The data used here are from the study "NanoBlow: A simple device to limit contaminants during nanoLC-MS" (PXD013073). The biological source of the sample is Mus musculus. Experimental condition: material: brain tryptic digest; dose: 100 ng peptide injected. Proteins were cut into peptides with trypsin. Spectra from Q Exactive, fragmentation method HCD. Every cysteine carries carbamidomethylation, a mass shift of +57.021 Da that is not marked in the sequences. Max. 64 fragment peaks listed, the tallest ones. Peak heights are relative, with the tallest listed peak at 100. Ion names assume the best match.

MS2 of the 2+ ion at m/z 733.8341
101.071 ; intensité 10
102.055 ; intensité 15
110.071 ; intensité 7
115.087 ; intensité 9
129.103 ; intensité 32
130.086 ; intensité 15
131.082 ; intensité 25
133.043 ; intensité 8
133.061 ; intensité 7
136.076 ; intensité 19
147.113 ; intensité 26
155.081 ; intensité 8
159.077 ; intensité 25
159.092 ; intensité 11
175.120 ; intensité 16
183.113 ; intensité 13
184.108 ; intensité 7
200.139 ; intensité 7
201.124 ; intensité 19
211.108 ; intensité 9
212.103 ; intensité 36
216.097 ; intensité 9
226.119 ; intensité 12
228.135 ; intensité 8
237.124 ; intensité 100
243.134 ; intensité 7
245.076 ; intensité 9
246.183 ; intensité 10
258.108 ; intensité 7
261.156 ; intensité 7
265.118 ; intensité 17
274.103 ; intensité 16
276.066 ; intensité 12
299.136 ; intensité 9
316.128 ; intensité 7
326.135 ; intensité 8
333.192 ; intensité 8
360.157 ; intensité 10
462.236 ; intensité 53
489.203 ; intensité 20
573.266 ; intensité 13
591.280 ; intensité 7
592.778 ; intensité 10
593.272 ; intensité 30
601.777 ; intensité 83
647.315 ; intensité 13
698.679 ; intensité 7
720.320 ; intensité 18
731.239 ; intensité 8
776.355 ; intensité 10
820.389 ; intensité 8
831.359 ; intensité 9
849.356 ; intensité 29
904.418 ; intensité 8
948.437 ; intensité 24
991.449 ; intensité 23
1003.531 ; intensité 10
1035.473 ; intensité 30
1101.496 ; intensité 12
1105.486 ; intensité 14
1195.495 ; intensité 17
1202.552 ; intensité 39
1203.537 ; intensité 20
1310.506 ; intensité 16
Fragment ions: y1 +K 147.113; y2 +W 333.192; y5 +AEN 647.315; y6 +E 776.355; y7 +Q 904.418; y8 +S 991.449; y9 +N 1105.486; y10 +P 1202.552; y10^2+ 601.777; b2 +TY 265.118; y1-H2O 129.103; y1-NH3 130.086; a2 237.124; int PNS 299.136; imm. Q 101.071; imm. E 102.055; imm. Y 136.076; imm. W 159.092
Suggested sequence: TYPNSQEAENWK
Probability: 0.99
Monoisotopic mass: 1465.6474 Da | Precursor error: +4.3 ppm | Share of listed intensity explained: 41% | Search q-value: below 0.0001 | Protein match: Microtubule-actin cross-linking factor 1, isoforms 1/2/3/4 (Macf1, Q9QXZ0) | Position in protein: 4499-4510 | Taxon: Mus musculus | Neutral mass: 1465.654 Da | Order taken from the database: T1-Y2, A8-N10